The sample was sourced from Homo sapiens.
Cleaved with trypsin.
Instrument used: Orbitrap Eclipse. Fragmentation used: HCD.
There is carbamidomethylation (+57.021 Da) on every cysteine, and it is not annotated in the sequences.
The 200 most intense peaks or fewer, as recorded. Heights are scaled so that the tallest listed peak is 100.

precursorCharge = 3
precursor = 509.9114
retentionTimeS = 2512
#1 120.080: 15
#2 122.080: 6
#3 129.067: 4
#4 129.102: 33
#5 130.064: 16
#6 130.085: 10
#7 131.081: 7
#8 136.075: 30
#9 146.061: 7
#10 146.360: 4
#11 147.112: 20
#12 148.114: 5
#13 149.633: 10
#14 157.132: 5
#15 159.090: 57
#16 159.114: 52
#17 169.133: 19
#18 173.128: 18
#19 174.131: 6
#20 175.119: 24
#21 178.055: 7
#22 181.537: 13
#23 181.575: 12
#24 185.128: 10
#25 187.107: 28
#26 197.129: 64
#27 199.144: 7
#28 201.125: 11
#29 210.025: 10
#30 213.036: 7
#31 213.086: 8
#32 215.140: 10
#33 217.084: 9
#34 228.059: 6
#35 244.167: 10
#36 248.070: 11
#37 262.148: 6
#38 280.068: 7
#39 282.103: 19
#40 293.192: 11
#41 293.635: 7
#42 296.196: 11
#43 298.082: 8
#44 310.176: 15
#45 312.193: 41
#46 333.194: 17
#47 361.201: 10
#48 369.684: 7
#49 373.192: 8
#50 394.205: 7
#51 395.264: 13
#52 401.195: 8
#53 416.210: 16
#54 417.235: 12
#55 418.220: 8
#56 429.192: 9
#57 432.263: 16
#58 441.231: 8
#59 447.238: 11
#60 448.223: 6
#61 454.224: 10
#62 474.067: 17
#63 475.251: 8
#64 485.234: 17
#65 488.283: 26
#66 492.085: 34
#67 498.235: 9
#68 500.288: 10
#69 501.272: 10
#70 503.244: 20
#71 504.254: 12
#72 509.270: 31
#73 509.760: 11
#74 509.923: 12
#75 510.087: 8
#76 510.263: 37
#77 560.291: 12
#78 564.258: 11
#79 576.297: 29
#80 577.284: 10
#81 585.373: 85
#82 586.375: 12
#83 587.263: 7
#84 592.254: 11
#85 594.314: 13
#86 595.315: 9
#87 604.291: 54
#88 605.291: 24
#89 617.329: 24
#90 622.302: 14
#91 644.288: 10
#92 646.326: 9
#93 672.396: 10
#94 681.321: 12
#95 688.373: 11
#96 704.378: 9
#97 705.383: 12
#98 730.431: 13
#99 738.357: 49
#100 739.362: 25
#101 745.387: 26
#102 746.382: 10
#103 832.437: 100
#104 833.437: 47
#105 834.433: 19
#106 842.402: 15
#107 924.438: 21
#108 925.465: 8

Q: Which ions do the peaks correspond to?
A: 147.112 y1 +K; 310.176 y2 +Y; 447.238 y3 +H; 594.314 y4 +F; 738.357 y6 +GS; 369.684 y6^2+; 924.438 y7 +W; 416.210 b3 +RVC; 503.244 b4 +S; 604.291 b5 +T; 129.102 y1-H2O; 130.085 y1-NH3; 576.297 y4-H2O; 577.284 y4-NH3; 120.080 b2-NH3^2+; 485.234 b4-H2O; 587.263 b5-NH3; 475.251 a4; 429.192 int(GSFH); 136.075 Imm-Y; 159.090 Imm-W; 148.114 y1 isotope; 595.315 y4 isotope; 605.291 b5 isotope; 739.362 y6 isotope

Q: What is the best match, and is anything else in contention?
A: RVCSTWGSFHYK (almost certain)